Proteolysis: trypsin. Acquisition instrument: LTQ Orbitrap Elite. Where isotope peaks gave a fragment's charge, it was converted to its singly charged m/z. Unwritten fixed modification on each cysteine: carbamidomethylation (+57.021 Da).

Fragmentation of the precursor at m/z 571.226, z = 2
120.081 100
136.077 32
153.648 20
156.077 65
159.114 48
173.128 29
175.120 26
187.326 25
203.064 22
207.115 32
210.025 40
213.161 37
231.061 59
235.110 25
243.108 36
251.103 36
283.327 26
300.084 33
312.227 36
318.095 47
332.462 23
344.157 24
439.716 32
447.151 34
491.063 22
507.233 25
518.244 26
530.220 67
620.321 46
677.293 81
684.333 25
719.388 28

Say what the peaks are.
120.081 = imm(F), 156.077 = y1, 203.064 = a2, 207.115 = internal-SF-CO, 231.061 = b2, 235.110 = internal-SF, 243.108 = y2, 300.084 = b3-H2O, 318.095 = b3, 344.157 = y3, 447.151 = b4-H2O, 530.220 = y5, 677.293 = y6

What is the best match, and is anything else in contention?
DDSFFGETSH [near certain, 99%]